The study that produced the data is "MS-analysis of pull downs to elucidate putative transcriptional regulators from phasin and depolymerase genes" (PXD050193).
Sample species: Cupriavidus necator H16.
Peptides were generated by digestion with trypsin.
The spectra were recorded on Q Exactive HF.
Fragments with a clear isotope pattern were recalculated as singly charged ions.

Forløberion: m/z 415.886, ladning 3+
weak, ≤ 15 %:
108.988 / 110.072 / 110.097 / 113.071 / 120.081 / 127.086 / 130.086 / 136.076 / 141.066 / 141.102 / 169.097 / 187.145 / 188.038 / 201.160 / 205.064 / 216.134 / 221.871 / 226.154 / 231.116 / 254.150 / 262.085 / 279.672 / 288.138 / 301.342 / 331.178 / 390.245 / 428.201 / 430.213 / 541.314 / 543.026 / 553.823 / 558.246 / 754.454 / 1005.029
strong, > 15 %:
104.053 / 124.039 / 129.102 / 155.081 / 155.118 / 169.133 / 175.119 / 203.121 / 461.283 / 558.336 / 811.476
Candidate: VMGM[+15.9949]GPVPASKR
Estimated probability: 0.98
Modified residues: oxidation on M4; Chemical formula: C52H92N16O15S2; Calculated monoisotopic mass: 1244.6369 Da; Bonds covered: 8 of 11; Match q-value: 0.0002; Observed mass: 1244.636 Da; Order taken from the database: V1-M2, P6-V7, S10-K11
Fragment matches: 104.053: imm. M, 127.086: int GP-28, 141.102: int PA-28, 155.081: int GP, 169.097: int PA, 175.119: y1, 203.121: a2, 205.064: int GM[+15.9949], 216.134: int SK, 231.116: b2, 254.150: int GPV, 262.085: int GM[+15.9949]G, 279.672: y5^2+, 288.138: b3, 390.245: y3, 461.283: y4, 541.314: y5-17, 558.336: y5, 754.454: y7, 811.476: y8